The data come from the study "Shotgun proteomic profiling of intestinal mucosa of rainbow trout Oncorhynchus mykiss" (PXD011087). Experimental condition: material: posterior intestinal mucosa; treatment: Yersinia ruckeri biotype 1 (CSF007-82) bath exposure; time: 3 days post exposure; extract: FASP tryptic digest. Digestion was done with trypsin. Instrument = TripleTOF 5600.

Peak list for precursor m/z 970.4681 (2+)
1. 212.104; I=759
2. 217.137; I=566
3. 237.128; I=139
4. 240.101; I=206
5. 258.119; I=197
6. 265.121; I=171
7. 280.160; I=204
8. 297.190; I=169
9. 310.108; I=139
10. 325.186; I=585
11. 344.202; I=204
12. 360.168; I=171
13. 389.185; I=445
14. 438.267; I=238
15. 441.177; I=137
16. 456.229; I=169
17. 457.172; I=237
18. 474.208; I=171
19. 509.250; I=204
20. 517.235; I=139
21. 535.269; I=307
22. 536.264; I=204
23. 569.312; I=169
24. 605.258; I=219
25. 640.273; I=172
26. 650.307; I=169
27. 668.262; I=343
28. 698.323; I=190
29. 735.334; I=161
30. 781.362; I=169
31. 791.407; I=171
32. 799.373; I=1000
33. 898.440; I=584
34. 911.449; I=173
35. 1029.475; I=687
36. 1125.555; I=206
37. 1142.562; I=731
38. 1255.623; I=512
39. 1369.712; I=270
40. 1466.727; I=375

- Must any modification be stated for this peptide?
  No.

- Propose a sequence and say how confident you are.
  LMDNPNILMVTYEQMK
Confidence in the match: 99%

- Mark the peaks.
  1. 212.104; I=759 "int NP"
2. 217.137; I=566 "a2"
3. 237.128; I=139 "?"
4. 240.101; I=206 "?"
5. 258.119; I=197 "?"
6. 265.121; I=171 "int TY"
7. 280.160; I=204 "?"
8. 297.190; I=169 "?"
9. 310.108; I=139 "?"
10. 325.186; I=585 "int PNI"
11. 344.202; I=204 "int LMV"
12. 360.168; I=171 "?"
13. 389.185; I=445 "y3-NH3"
14. 438.267; I=238 "?"
15. 441.177; I=137 "int DNPN"
16. 456.229; I=169 "?"
17. 457.172; I=237 "b4-NH3"
18. 474.208; I=171 "b4"
19. 509.250; I=204 "?"
20. 517.235; I=139 "y4-H2O"
21. 535.269; I=307 "?"
22. 536.264; I=204 "?"
23. 569.312; I=169 "int PNILM"
24. 605.258; I=219 "?"
25. 640.273; I=172 "?"
26. 650.307; I=169 "?"
27. 668.262; I=343 "b6-NH3"
28. 698.323; I=190 "y5"
29. 735.334; I=161 "?"
30. 781.362; I=169 "b7-NH3"
31. 791.407; I=171 "?"
32. 799.373; I=1000 "y6"
33. 898.440; I=584 "y7"
34. 911.449; I=173 "b8"
35. 1029.475; I=687 "y8"
36. 1125.555; I=206 "y9-NH3"
37. 1142.562; I=731 "y9"
38. 1255.623; I=512 "y10"
39. 1369.712; I=270 "y11"
40. 1466.727; I=375 "y12"

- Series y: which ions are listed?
  y5, y6, y7, y8, y9, y10, y11 and y12.

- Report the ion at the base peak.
  m/z 799.373 is identified as y6, representing the last 6 residues (TYEQMK), charge 1+.